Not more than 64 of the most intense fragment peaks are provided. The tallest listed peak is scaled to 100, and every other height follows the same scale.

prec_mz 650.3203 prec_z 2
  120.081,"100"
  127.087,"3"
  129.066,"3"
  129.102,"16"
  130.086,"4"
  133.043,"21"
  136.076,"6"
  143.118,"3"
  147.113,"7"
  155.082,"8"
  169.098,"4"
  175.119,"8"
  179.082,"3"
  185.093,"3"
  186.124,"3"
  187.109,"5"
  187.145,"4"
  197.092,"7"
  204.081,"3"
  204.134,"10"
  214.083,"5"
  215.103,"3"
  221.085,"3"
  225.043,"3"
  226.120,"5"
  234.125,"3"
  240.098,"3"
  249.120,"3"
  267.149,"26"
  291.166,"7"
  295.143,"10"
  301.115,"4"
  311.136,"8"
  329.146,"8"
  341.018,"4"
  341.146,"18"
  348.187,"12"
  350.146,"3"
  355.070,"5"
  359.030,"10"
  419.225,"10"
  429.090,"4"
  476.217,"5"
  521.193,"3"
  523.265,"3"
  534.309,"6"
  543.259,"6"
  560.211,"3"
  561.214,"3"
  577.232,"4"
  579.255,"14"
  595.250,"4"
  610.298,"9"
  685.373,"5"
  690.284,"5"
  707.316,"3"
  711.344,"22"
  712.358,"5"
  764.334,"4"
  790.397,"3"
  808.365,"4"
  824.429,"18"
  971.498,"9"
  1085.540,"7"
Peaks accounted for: 175.119 (y1+ +R), 523.265 (y4+ +GYQ), 610.298 (y5+ +S), 711.344 (y6+ +T), 824.429 (y7+ +L), 971.498 (y8+ +F), 1085.540 (y9+ +N), 215.103 (b2+ +[Acetyl]-AT), 329.146 (b3+ +N), 476.217 (b4+ +F), 197.092 (b2-H2O+), 311.136 (b3-H2O+), 187.109 (a2+), 120.081 (immonium F), 136.076 (immonium Y)
Putative peptide: [Acetyl]-ATNFLTSGYQR [85%]
Mods: acetylation on the N-terminus; Formula: C57H86N16O19; Error: +0.4 ppm; Bonds covered: 7 of 10; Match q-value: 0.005; Measured neutral mass: 1298.626 Da

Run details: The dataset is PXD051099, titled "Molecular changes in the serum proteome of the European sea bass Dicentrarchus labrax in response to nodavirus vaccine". The analysed material came from Dicentrarchus labrax. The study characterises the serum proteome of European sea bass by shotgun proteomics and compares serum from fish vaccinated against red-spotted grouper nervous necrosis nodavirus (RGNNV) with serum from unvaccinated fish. Sample conditions: material: blood serum. Digestion of the proteins employed trypsin. Instrument = Orbitrap Exploris 480.